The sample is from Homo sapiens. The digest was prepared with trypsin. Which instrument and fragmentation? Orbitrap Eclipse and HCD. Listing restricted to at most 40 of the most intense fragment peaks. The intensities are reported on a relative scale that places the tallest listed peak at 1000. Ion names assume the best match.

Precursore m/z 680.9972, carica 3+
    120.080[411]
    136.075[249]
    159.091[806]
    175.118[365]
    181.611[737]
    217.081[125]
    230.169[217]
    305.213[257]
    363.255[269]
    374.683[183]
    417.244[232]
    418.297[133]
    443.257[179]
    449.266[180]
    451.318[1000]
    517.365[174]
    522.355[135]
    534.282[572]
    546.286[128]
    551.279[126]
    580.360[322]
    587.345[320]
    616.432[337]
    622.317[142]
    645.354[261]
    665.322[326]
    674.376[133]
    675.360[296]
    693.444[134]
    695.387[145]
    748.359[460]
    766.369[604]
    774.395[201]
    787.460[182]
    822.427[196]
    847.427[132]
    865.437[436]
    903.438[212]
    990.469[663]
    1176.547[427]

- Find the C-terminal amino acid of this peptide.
  Residue: arginine (R).

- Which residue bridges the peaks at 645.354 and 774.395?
  A residue mass of 129.043, that of glutamate (E), matches the observed gap of 129.041.

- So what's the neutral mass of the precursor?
  The m/z less the proton mass (1.00728), all multiplied by 3, is 2039.970 Da.

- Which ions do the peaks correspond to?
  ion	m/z
y1 +R	175.118
y3 +IE	417.244
y4 +E	546.286
y5 +V	645.354
y6 +E	774.395
y7 +E	903.438
y8 +S	990.469
y9 +W	1176.547
b2 +(+304.21)-ND	534.282
b3 +M	665.322
b4 +T	766.369
b5 +V	865.437
b4-H2O	748.359
b5-H2O	847.427
int(SE)	217.081
imm. W	159.091
intact tag	305.213

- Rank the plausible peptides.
  (+304.21)-NDMTVWSEEVEIER (high)

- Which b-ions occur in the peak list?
  b2, b3, b4 and b5.

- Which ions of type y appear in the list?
  y1, y3, y4, y5, y6, y7, y8 and y9.

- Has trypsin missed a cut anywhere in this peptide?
  None were missed.